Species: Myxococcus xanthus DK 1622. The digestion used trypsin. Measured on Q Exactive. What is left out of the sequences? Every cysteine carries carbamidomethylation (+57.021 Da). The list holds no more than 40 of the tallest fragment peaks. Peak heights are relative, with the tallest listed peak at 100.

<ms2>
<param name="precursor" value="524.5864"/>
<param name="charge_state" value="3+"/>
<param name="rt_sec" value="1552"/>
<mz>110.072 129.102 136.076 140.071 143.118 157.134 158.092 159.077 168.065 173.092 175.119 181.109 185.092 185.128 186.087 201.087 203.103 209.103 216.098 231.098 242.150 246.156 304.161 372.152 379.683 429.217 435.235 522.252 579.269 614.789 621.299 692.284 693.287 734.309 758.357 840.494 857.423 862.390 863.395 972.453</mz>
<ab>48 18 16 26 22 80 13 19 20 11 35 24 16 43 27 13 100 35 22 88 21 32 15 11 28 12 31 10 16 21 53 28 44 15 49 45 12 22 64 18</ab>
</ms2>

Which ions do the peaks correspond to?
y1 +R (175.119), y3 +PY (435.235), y5 +GE (621.299), y6 +H (758.357), y6 2+ (379.683), y7 +V (857.423), y7 2+ (429.217), y8 +D (972.453), y9 2+ +A (522.252), y10 2+ +N (579.269), y11 2+ +A (614.789), b2 +TE (231.098), y1-NH3 (158.092), a2 (203.103), IA-CO internal (157.134), IA internal (185.128), AN internal (186.087), ANAD internal (372.152), immonium H (110.072), immonium Y (136.076)

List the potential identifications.
- TEIANADVHGEPYR	99%

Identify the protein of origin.
Alpha-2-macroglobulin (MXAN_2417, Q1D9N6), residues 610 to 623.

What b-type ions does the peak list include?
b2.